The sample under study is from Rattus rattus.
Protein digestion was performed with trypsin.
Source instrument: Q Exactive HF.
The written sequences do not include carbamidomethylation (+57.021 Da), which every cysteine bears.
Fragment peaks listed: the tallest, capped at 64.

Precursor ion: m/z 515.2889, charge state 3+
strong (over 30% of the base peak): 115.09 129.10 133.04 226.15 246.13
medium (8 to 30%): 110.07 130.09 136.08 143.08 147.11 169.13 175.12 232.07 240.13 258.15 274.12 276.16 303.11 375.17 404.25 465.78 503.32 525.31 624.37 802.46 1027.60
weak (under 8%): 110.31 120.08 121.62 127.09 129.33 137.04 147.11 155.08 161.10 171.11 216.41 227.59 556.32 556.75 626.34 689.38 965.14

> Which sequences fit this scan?
AACLTPKLDAVKEK - 99%

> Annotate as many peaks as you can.
y1 +K = 147.11; y2 +E = 276.16; y3 +K = 404.25; y4 +V = 503.32; y6 +DA = 689.38; y7 +L = 802.46; y8 2+ +K = 465.78; y9 +P = 1027.60; b2 +AA = 143.08; b3 +C = 303.11; y1-H2O = 129.10; y1-NH3 = 130.09; y2-H2O = 258.15; y10-NH3 2+ = 556.32; b12-NH3 2+ = 626.34; a2 = 115.09; int(CLT) = 375.17; int(PKLDA) = 525.31; int(PKLDAV) = 624.37; Imm-C(cam) = 133.04